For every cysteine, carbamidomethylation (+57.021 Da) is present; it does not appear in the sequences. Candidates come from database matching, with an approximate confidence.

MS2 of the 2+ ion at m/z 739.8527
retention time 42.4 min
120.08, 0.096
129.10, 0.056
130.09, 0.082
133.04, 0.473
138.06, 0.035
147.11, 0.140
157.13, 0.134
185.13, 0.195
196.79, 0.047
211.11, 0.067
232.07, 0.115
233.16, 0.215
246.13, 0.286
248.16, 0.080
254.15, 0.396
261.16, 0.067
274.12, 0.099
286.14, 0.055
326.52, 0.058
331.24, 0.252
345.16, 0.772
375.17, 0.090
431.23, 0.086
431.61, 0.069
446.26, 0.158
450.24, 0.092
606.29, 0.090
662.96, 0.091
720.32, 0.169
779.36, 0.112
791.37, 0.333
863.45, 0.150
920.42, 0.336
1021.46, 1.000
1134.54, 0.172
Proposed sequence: IACLTEANCN(deam)ALK (confidence 98%)
PTMs: deamidation on N10; Elemental formula: C60H103N17O22S2; Calculated mass: 1477.6905 Da; From protein: VFT protein (PF3D7_0606800, C6KSR6); Position in protein: 225-237; Neutral mass: 1477.691 Da; Order not shown by the fragments: I1-A2, A11-L12
Labelled peaks:
120.08, 0.096 = n/a
129.10, 0.056 = y1-H2O
130.09, 0.082 = y1-NH3
133.04, 0.473 = imm C(cam)
138.06, 0.035 = n/a
147.11, 0.140 = y1
157.13, 0.134 = a2
185.13, 0.195 = b2
196.79, 0.047 = n/a
211.11, 0.067 = n/a
232.07, 0.115 = AC internal
233.16, 0.215 = n/a
246.13, 0.286 = CL-CO internal
248.16, 0.080 = n/a
254.15, 0.396 = n/a
261.16, 0.067 = n/a
274.12, 0.099 = CL internal
286.14, 0.055 = n/a
326.52, 0.058 = n/a
331.24, 0.252 = y3
345.16, 0.772 = b3
375.17, 0.090 = n/a
431.23, 0.086 = n/a
431.61, 0.069 = n/a
446.26, 0.158 = y4
450.24, 0.092 = n/a
606.29, 0.090 = y5
662.96, 0.091 = n/a
720.32, 0.169 = y6
779.36, 0.112 = n/a
791.37, 0.333 = y7
863.45, 0.150 = n/a
920.42, 0.336 = y8
1021.46, 1.000 = y9
1134.54, 0.172 = y10

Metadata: Species of origin: Plasmodium falciparum 3D7. Sample conditions: strain: 3D7; material: schizont-stage parasites (saponin-lysed infected erythrocytes); treatment: vehicle (DMSO); time: 11 hours labelling, 34 to 45 hours post-invasion; medium: RPMI 1640 with Albumax II; extract: YnMyr-labelled proteins, neutravidin enriched. Digestion of the proteins employed trypsin. These spectra were measured on Q Exactive.